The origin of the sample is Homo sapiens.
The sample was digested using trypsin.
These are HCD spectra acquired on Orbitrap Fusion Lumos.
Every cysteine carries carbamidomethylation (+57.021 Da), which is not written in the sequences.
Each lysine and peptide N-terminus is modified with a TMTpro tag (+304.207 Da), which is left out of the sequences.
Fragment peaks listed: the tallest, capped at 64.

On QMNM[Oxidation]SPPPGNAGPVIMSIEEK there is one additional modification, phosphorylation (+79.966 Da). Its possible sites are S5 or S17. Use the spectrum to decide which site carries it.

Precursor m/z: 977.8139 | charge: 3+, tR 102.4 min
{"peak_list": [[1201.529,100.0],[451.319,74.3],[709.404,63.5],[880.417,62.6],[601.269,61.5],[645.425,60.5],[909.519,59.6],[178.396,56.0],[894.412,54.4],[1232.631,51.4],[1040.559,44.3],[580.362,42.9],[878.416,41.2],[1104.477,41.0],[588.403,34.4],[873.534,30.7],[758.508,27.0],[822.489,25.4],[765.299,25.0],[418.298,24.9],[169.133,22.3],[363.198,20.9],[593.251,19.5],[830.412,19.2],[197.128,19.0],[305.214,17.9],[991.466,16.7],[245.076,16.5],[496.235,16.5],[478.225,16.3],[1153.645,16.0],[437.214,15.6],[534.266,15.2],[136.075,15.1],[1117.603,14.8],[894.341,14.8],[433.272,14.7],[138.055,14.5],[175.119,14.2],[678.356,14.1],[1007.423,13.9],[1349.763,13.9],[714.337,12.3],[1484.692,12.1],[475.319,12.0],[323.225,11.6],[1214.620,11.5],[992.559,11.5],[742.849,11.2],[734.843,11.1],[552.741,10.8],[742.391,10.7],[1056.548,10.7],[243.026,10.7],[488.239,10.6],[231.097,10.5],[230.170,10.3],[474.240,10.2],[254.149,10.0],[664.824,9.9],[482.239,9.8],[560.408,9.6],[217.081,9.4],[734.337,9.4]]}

Take y5 at 909.519, y6 at 1040.559 and y7 at 1153.645: this evidence fits S5 and not S17. The residue carrying it is S5: QMNM[Oxidation]S[Phospho]PPPGNAGPVIMSIEEK.

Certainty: 98%
Ion assignments:
451.319  y1
709.404  y3
909.519  y5
894.412  b5-H3PO4
1040.559  y6
580.362  y2
822.489  y4
305.214  tag ion
991.466  b6-H3PO4
1153.645  y7
437.214  int PPGNA
534.266  int PPPGNA
433.272  b1
678.356  b3
1349.763  y9
1484.692  b12-H3PO4
254.149  int GPV